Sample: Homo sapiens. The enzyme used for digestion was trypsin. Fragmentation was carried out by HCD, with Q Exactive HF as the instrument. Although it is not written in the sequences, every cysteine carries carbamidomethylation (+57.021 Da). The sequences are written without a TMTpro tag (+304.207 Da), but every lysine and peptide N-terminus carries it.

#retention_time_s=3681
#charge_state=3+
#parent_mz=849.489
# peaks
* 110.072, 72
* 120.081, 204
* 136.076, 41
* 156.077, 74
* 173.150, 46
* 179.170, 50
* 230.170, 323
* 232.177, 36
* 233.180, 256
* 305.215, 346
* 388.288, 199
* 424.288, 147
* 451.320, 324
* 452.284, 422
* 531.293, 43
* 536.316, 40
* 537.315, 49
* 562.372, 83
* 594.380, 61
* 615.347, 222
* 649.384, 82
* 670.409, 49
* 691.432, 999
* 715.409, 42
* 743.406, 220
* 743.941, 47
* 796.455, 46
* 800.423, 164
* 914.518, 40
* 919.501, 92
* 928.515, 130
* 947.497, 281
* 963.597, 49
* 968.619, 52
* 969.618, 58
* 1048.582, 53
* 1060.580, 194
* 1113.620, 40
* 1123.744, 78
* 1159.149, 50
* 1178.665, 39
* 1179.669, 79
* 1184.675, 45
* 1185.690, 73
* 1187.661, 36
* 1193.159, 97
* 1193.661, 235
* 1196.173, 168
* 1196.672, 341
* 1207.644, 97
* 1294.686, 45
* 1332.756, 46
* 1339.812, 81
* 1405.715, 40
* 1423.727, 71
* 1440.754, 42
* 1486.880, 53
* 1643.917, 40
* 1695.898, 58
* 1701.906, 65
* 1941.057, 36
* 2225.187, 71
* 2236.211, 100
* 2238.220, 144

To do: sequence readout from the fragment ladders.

Precursor m/z 849.489, charge 3+, neutral mass 2545.445 Da.

The y ions, taken from the C-terminus, build up from water plus a proton (19.018):
y1 451.320: +432.302 = K(+304.21)
y2 594.380: +143.060 = E(+14.02)
y3 691.432: +97.052 = P
y4 1123.744: +432.312 = K(+304.21)
y6 1339.812: +216.068 = possibly D + T, or E + S
y7 1486.880: +147.068 = F
From the last y ion up to MH+: 1059.57 = residues left unassigned

Here is the b series, read from the N-terminus and starting from a proton (1.007):
b1 452.284: +451.277 = F with the terminal +304.21
b2 615.347: +163.063 = Y
b3 743.406: +128.059 = Q
b4 800.423: +57.017 = G
b5 947.497: +147.074 = F
b6 1060.580: +113.083 = L/I
b7 1207.644: +147.064 = F
b8 1294.686: +87.042 = S
b9 1423.727: +129.041 = E

We match the spectrum to FYQGFLFSEKPE[+14.0157]K, calculated mass 2545.440 Da. The mass differences alone cannot distinguish L from I.

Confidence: fairly high
Identified fragments:
  451.320 y1
  594.380 y2
  691.432 y3
  1123.744 y4
  562.372 y4++
  1339.812 y6
  670.409 y6++
  1486.880 y7
  743.941 y7++
  452.284 b1
  615.347 b2
  743.406 b3
  800.423 b4
  947.497 b5
  1060.580 b6
  1207.644 b7
  1294.686 b8
  1423.727 b9
  928.515 b10++
  1048.582 b12++
  1405.715 b9-H2O
  424.288 a1
  715.409 a3
  919.501 a5
  649.384 int SEK
  796.455 int FSEK
  120.081 F immonium
  136.076 Y immonium
  305.215 intact tag